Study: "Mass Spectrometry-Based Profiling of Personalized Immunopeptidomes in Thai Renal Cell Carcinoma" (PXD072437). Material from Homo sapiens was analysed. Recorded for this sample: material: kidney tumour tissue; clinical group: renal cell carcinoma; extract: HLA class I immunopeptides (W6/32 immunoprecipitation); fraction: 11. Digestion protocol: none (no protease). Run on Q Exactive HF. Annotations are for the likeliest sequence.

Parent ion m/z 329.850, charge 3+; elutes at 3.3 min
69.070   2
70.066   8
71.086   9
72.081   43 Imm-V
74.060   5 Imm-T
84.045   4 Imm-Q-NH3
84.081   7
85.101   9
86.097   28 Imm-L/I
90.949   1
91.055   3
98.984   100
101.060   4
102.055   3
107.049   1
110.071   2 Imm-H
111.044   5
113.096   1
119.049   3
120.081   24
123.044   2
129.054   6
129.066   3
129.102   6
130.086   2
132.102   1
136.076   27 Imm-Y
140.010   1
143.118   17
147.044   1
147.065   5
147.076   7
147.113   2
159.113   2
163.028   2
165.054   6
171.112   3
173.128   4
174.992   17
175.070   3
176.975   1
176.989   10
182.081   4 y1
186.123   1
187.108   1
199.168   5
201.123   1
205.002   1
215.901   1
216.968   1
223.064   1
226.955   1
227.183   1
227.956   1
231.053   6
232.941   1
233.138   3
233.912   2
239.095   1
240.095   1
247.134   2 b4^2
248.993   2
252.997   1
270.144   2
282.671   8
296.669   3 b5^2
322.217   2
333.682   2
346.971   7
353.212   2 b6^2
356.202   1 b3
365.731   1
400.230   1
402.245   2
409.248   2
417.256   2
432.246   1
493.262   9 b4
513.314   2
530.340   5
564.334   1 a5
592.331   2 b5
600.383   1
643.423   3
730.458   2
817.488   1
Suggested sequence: AQRHVLTY, fairly high
Modified residues: none | Molecular formula: C44H70N14O12 | Calculated monoisotopic mass: 986.5298 Da | Share of listed intensity explained: 27% | Bonds covered: 5 of 7 | Protein match: Centriolar satellite-associated tubulin polyglutamylase complex regulator 1 (CSTPP1, Q9H6J7) | Protein positions: 16-23 | Taxon: Homo sapiens | Order not shown by the fragments: A1-R3